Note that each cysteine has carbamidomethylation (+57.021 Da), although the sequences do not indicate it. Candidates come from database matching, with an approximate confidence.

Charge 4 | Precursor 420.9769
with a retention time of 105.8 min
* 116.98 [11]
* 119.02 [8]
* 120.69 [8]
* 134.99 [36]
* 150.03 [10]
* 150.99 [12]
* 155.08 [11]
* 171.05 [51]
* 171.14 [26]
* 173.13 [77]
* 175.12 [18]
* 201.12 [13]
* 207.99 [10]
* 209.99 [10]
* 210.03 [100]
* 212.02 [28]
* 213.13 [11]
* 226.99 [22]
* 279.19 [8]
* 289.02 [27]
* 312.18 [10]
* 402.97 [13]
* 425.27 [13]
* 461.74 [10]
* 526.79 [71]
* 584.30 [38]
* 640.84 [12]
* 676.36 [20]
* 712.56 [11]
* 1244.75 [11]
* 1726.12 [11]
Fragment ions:
a2: 173.13
y1: 175.12
b2: 201.12
y3²⁺: 213.13
y2: 312.18
y3: 425.27
y8²⁺: 526.79
y9²⁺: 584.30
y10²⁺: 640.84
y11²⁺: 676.36
Matches:
#1 TVEALDLRWGDIHR (high, 99%)
PTMs: none
Monoisotopic mass: 1679.8744 Da
Precursor mass error: +2.5 ppm
Share of listed intensity explained: 39%
Precursor neutral mass: 1679.878 Da
Order not shown by the fragments: T1-V2, L7-D11

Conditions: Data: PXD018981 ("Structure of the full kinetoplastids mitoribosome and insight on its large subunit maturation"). Species listed for the study: Leishmania tarentolae and Trypanosoma cruzi cruzi. The sample was digested using trypsin. The instrument in this experiment was Q Exactive.